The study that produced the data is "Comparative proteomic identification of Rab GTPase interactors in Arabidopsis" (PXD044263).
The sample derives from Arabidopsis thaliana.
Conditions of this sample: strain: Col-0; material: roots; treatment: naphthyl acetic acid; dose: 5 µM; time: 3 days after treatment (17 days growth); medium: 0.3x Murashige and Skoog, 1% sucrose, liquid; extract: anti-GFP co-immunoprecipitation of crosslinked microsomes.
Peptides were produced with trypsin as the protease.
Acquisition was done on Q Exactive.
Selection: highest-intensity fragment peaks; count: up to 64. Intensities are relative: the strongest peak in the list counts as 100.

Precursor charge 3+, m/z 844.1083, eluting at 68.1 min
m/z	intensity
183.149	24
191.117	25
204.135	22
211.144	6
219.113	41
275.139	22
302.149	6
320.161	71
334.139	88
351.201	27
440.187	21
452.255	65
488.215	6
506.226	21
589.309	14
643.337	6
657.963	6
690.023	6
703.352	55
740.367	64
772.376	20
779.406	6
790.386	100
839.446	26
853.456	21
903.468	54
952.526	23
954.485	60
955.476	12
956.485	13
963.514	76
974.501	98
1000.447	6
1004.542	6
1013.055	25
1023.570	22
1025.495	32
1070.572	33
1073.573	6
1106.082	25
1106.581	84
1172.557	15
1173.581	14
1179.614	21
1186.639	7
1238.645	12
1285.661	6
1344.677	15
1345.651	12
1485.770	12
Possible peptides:
#1 TAFADVGLNRPSDLVALSGGHTFGK (confident)
Modifications: none | Formula: C112H176N32O35 | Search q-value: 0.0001
Peak identities: 790.386 -> y8 | 974.501 -> y10 | 334.139 -> internal FAD | 963.514 -> y19++ | 320.161 -> b3 | 452.255 -> y4 | 703.352 -> y7 | 903.468 -> y9 | 219.113 -> internal AF | 1070.572 -> y21++ | 351.201 -> y3 | 191.117 -> internal AF-CO | 1106.082 -> y22++ | 1013.055 -> y20++ | 204.135 -> y2 | 506.226 -> b5 | 1179.614 -> y23++ | 772.376 -> y8-H2O | 589.309 -> y5 | 956.485 -> y10-H2O | 1485.770 -> y15 | 1073.573 -> y11 | 1004.542 -> y20-NH3++ | 488.215 -> b5-H2O | 302.149 -> b3-H2O